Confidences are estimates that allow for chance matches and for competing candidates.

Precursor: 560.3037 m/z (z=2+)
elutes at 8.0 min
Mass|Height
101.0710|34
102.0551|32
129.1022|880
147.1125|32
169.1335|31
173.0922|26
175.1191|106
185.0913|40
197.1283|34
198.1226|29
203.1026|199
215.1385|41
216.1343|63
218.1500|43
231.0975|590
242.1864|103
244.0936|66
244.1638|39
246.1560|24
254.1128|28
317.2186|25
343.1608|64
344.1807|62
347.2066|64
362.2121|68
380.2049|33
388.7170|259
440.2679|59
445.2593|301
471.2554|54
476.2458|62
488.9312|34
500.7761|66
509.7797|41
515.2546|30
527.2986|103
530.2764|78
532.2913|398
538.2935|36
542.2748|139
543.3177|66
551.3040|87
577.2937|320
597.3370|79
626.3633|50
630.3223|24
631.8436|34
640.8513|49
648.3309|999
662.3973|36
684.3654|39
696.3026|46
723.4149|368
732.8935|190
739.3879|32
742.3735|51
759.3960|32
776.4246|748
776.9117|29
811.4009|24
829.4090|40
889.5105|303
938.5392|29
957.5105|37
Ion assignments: imm E (102.06); internal AT (173.09); y1 (175.12); a2 (203.10); b2 (231.10); internal IK (242.19); y2 (246.16); b3 (344.18); y3 (347.21); y7-NH3++ (380.20); y7++ (388.72); y8++ (445.26); y4 (476.25); y9-H2O++ (500.78); y9++ (509.78); b5 (543.32); parent-H2O++ (551.30); y5 (577.29); y6-H2O (630.32); y6 (648.33); y7-NH3 (759.40); y7 (776.42); y8 (889.51)
Matches:
- TEIKATETAR | very high, 99%
Modifications: none | Error: -0.3 ppm | Intensity explained: 56% | Cleavages seen: 9 of 9 | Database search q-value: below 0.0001 | From protein: Putative PAS/PAC sensor protein (Amuc_1516, B2ULF0) | Organism: Akkermansia muciniphila | Measured neutral mass: 1118.593 Da | Residues the ladder does not order: none
Likely co-fragmented peptide: KSPSSPASSKPVSPPAR, charge 3, m/z 560.64; its peaks: b2 (216.13); y6 (626.36); y7 (723.41); b8 (742.37); b9 (829.41); y9 (938.54)

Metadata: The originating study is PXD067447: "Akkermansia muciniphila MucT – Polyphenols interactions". The origin of the sample is Akkermansia muciniphila ATCC BAA-835. Sample conditions: strain: MucT (ATCC BAA-835); material: cells; medium: basal medium; treatment: vehicle control; time: 21 h. Peptides were generated by digestion with trypsin. The instrument in this experiment was Orbitrap Exploris 480; ions were fragmented by HCD.